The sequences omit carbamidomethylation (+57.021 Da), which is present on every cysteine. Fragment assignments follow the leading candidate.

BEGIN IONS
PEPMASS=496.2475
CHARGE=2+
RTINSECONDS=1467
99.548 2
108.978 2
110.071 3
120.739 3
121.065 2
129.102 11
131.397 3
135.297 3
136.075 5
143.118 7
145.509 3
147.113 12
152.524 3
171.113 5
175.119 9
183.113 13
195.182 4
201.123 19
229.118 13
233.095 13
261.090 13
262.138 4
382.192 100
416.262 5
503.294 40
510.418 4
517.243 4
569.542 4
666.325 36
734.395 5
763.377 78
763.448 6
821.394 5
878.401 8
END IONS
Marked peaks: 175.119 -> y1; 201.123 -> a2; 229.118 -> b2; 233.095 -> internal-PM[Dioxidation]-CO; 261.090 -> internal-PM[Dioxidation]; 382.192 -> y6²⁺; 416.262 -> y3; 503.294 -> y4; 666.325 -> y5; 763.377 -> y6; 878.401 -> y7
Matches:
* LDPM[Dioxidation]SLQR: strong
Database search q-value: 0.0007 | Measured neutral mass: 990.480 Da | Stretches of unproven order: L6-Q7

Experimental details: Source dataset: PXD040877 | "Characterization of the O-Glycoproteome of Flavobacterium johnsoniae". Taxon: Flavobacterium johnsoniae UW101. Recorded for this sample: strain: UW101; extract: SDS-PAGE gel bands, trypsin digest. Proteins were subjected to digestion with trypsin. Spectra from Orbitrap Fusion Lumos.